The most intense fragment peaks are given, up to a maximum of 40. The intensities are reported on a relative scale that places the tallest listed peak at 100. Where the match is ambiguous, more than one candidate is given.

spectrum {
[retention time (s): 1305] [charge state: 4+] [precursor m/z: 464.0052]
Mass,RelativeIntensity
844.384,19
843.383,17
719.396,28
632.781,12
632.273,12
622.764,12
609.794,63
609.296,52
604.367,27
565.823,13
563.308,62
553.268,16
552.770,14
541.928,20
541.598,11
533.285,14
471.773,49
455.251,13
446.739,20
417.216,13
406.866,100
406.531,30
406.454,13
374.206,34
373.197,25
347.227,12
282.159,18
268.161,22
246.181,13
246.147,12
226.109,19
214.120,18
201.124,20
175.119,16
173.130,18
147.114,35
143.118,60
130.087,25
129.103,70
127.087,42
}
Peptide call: TARPHITDNKDGTVTVK
Certainty: 90%
Modified residues: none; Monoisotopic mass: 1851.9803 Da; Mass error: +6.2 ppm; Matched intensity: 30%; Bond coverage: 7 of 16; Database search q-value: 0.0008; Precursor neutral mass: 1851.992 Da; Order taken from the database: T1-H5, I6-D8, N9-K10, G12-V14
Interpreted peaks: 129.103 (y1-H2O) | 130.087 (y1-NH3) | 147.114 (y1) | 246.181 (y2) | 282.159 (b5(2+)) | 347.227 (y3) | 417.216 (b11(3+)) | 446.739 (b8(2+)) | 563.308 (b5) | 604.367 (y6) | 719.396 (y7)

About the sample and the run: Species in the dataset: Anolis carolinensis and Pogona vitticeps. Conditions of this sample: material: back skin. The proteins had been digested by trypsin. Peptides were fragmented with HCD and the spectra were recorded on Orbitrap Exploris 480.